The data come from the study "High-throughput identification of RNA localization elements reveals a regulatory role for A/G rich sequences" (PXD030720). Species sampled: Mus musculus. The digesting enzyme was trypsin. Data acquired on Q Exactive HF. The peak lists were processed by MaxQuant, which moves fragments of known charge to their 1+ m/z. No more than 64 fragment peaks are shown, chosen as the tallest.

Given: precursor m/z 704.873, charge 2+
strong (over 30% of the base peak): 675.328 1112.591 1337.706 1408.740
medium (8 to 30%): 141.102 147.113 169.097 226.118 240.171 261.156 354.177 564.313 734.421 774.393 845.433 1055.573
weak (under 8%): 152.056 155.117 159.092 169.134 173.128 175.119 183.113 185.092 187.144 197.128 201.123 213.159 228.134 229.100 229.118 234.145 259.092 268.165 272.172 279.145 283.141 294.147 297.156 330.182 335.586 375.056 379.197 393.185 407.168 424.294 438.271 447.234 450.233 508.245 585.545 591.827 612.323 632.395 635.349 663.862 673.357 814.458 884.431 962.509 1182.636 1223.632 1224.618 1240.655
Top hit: APQGPLAVPMWNK - 99%
Modified residues: none
Theoretical neutral mass: 1407.7333 Da
Explained intensity: 80%
From protein: Inhibitor of Bruton tyrosine kinase (Ibtk, Q6ZPR6)
Organism: Mus musculus
Order not shown by the fragments: P5-L6, P9-M10
Fragment ions:
ion	m/z
a2	141.102
y1	147.113
Imm-W	159.092
b2	169.097
VP-CO internal	169.134
VP internal	197.128
PQ internal	226.118
PM internal	229.100
y2	261.156
GPL internal	268.165
b3-H2O	279.145
PQG internal	283.141
b3	297.156
b4	354.177
y3	447.234
b6	564.313
b7	635.349
y5	675.328
b8	734.421
y6	774.393
y7	845.433
b10	962.509
y9	1055.573
y10	1112.591
y11-NH3	1223.632
y11	1240.655
y12	1337.706
precursor	1408.740